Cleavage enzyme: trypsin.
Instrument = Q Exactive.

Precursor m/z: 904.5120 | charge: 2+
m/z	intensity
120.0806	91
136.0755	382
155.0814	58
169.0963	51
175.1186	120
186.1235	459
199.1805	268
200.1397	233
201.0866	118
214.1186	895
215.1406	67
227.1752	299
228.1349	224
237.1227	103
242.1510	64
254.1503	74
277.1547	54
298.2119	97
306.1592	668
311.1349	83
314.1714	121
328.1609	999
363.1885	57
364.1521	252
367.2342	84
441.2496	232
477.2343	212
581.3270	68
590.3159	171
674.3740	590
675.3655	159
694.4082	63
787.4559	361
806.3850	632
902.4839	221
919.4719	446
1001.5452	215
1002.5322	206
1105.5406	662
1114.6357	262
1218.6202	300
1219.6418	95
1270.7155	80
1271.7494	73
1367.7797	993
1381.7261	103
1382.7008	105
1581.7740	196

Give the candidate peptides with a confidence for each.
NVNLPGVIVDLPTLTDK
ID confidence: confident

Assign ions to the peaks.
y3 = 363.1885, y6 = 674.3740, y7 = 787.4559, y8 = 902.4839, y9 = 1001.5452, y10 = 1114.6357, y12 = 1270.7155, y13 = 1367.7797, b2 = 214.1186, b3 = 328.1609, b4 = 441.2496, b3-NH3 = 311.1349, a2 = 186.1235, PG internal = 155.0814, NL-CO internal = 200.1397, TL internal = 215.1406, NL internal = 228.1349, PGV internal = 254.1503, LPGV internal = 367.2342, PGVIVD internal = 581.3270